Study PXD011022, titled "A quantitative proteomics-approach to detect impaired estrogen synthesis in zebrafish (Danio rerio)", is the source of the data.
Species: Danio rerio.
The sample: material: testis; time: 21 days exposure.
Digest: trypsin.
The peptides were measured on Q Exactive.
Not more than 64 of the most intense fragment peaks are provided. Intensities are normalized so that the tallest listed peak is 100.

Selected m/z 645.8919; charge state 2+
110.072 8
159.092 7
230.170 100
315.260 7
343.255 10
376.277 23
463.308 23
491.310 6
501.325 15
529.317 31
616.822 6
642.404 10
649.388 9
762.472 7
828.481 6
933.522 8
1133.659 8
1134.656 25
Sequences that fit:
1) [TMT6plex]-LGELWSK[TMT6plex] [99%]
Mods: a TMT 6/10/11-plex tag on the N-terminus and a TMT 6/10/11-plex tag on K7; Formula: C55[13C]8H101N11[15N]2O15; Precursor mass error: -4.4 ppm; Explained intensity: 80%; Bond coverage: 5 of 6; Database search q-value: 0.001; Taxon: Danio rerio; Neutral mass: 1289.769 Da; Residues the ladder does not order: G2-E3
Peak labels:
159.092 → imm. W
230.170 → whole tag
315.260 → a1+
343.255 → b1+
376.277 → y1+
463.308 → y2+
501.325 → a3+
529.317 → b3+
642.404 → b4+
649.388 → y3+
762.472 → y4+
828.481 → b5+